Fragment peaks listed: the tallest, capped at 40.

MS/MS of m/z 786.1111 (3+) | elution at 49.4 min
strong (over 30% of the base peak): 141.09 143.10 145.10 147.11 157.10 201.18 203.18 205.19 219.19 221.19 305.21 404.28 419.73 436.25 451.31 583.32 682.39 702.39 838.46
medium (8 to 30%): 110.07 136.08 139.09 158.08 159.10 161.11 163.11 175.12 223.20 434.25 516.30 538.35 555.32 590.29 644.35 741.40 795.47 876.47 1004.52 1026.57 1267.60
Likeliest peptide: (itraq8)-MFVLEQEEYK(itraq8)K(itraq8)
Confidence: secure, 99%
Modifications: an iTRAQ 8-plex tag on the N-terminus, an iTRAQ 8-plex tag on K10 and an iTRAQ 8-plex tag on K11 | Calculated mass: 2355.3276 Da | Intensity explained: 22% | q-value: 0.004 | Precursor neutral mass: 2355.311 Da
Identified fragments: 451.31 is y1; 436.25 is b1; 583.32 is b2; 682.39 is b3; 795.47 is b4; 555.32 is a2; 136.08 is Y immonium

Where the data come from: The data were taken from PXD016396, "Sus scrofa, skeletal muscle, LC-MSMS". Source organism: Sus scrofa domesticus. The sample: run type: fraction series; strain: Duroc x Landrace x Large White crossbred; material: longissimus dorsi skeletal muscle; multiplexed diets: control (1.31% lysine), lysine deficiency (0.83% lysine), lysine rescue, pooled reference; fraction: 12. Proteolysis: trypsin. Instrument and fragmentation method: Orbitrap Fusion, HCD.